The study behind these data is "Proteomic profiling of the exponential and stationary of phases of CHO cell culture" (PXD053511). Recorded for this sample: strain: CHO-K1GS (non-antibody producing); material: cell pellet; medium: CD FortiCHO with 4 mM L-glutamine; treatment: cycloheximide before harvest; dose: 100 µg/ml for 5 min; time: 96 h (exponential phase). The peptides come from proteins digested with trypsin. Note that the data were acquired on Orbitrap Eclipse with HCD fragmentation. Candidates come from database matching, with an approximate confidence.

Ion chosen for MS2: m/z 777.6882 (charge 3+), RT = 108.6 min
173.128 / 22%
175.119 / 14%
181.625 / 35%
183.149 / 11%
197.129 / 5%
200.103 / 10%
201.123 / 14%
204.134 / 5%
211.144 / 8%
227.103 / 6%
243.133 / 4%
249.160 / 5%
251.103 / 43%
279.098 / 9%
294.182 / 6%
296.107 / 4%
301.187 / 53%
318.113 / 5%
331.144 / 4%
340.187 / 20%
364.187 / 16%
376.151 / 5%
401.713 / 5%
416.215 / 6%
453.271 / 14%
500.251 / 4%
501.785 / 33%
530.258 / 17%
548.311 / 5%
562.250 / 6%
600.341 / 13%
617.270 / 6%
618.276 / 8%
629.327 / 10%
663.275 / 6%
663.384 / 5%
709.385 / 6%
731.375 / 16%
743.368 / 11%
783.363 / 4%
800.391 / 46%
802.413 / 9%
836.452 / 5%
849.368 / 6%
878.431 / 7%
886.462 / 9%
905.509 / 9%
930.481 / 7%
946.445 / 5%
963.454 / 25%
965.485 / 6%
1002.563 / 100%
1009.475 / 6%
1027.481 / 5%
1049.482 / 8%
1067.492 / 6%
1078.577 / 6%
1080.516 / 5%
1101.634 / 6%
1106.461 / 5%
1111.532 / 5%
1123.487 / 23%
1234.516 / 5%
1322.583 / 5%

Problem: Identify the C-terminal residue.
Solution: Residue: lysine (K).

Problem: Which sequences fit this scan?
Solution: DYPLELFMAQC[+57.0215]YGNVNDPGK
Reliability: almost certain, 99%
Other contenders: n/a

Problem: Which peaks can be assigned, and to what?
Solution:
- 204.13: y2 +GK
- 301.19: y3 +P
- 416.22: y4 +D
- 530.26: y5 +N
- 629.33: y6 +V
- 743.37: y7 +N
- 800.39: y8 +G
- 963.45: y9 +Y
- 1123.49: y10 +C[+57.0215]
- 562.25: y10^2+
- 1322.58: y12 +AQ
- 279.10: b2 +DY
- 376.15: b3 +P
- 618.28: b5 +LE
- 878.43: b7 +LF
- 1009.48: b8 +M
- 1080.52: b9 +A
- 783.36: y8-17
- 1106.46: y10-17
- 1234.52: y11-17
- 617.27: y11-18^2+
- 251.10: a2
- 183.15: internal-PL-28
- 200.10: internal-AQ
- 211.14: internal-PL
- 243.13: internal-LE
- 331.14: internal-MAQ
- 340.19: internal-PLE
- 453.27: internal-PLEL
- 600.34: internal-PLELF
Apparently also in the isolation window: SIYIATDSESYVPEIQQLFK [z=3] - b2 201.12, y2 294.18, b3 364.19, b5 548.31, y5 663.38, y7 905.51, y8 1002.56, b10 1067.49, y9 1101.63